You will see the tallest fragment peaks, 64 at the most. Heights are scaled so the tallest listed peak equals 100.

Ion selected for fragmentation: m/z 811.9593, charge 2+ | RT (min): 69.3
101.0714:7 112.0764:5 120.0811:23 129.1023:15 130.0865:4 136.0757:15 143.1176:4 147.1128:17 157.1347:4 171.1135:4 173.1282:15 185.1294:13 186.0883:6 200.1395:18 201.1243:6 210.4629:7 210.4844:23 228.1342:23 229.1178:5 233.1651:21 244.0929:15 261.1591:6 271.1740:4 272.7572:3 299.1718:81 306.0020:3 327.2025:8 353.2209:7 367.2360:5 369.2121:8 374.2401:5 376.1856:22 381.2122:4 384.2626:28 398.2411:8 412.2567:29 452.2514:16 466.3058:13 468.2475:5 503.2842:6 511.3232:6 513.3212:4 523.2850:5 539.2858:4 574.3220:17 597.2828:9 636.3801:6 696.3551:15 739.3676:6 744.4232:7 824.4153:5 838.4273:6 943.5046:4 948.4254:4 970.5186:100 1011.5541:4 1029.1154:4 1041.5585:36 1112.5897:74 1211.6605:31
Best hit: LANLVAAPEGIAEVQK
Confidence: 99%
Mods: none
Monoisotopic mass: 1621.9039 Da
Mass error: +0.1 ppm
Explained intensity: 67%
Organism: Clostridioides difficile
Residues the ladder does not order: L1-A2, P8-E9, G10-I11, V14-Q15
Matched peaks:
Imm-Q	101.07
y1-H2O	129.10
y1-NH3	130.09
internal-VA-CO	143.12
y1	147.11
a2	157.13
internal-VA	171.11
b2	185.13
internal-AN	186.09
internal-NL-CO	200.14
internal-EV-CO	201.12
internal-NL	228.13
internal-EV	229.12
a3	271.17
b3	299.17
internal-NLV	327.20
y3	374.24
a4	384.26
internal-ANLV	398.24
b4	412.26
internal-PEGIA	468.25
y4	503.28
b5	511.32
y5	574.32
b7-NH3	636.38
y7	744.42
y9	970.52
y10	1041.56
y11	1112.59
y12	1211.66

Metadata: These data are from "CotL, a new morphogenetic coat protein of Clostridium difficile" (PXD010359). The sample derives from Clostridioides difficile 630. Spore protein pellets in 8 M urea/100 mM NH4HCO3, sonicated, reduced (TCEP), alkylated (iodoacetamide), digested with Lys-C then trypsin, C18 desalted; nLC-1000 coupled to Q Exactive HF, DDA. Conditions of this sample: strain: 630; material: spores; extract: total spore proteins, urea 8 M. Digested with trypsin. The mass spectrometer used was Q Exactive HF, with HCD as the fragmentation method.